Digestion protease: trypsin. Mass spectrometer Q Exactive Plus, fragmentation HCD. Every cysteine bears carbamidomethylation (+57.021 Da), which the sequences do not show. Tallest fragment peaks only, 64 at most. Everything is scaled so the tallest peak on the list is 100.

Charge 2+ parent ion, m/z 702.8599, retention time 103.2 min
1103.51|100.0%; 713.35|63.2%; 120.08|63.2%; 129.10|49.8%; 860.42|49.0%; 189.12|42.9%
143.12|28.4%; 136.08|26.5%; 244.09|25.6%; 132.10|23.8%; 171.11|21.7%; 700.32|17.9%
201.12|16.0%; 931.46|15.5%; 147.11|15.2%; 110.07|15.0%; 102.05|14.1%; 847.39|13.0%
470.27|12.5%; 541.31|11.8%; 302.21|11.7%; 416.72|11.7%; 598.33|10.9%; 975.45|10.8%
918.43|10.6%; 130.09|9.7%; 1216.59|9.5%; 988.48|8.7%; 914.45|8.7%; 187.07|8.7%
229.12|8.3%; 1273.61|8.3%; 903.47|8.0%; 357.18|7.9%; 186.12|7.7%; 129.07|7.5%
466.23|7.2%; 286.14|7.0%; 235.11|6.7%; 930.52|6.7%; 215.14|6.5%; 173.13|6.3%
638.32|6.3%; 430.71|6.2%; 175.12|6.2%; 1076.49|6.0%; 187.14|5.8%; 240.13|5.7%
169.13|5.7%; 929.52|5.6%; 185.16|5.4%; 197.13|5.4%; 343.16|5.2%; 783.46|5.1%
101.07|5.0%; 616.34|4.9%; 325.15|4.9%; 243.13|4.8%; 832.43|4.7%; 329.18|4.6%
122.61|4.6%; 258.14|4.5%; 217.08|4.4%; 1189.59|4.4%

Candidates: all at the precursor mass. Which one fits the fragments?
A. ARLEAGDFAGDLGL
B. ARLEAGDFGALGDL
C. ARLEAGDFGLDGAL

Option A.

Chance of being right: 99%
Ion assignments:
132.10  y1
189.12  y2
302.21  y3
470.27  b4
541.31  b5
598.33  b6
713.35  b7
860.42  b8
430.71  b8 2+
931.46  b9
466.23  b9 2+
988.48  b10
1103.51  b11
1216.59  b12
1273.61  b13
171.11  y2-H2O
832.43  a8
903.47  a9
101.07  int AG-CO
129.07  int AG
201.12  int DL-CO
215.14  int LE-CO
229.12  int DL
243.13  int LE
244.09  int AGD
286.14  int GDL
343.16  int GDLG
357.18  int AGDL
102.05  E immonium
120.08  F immonium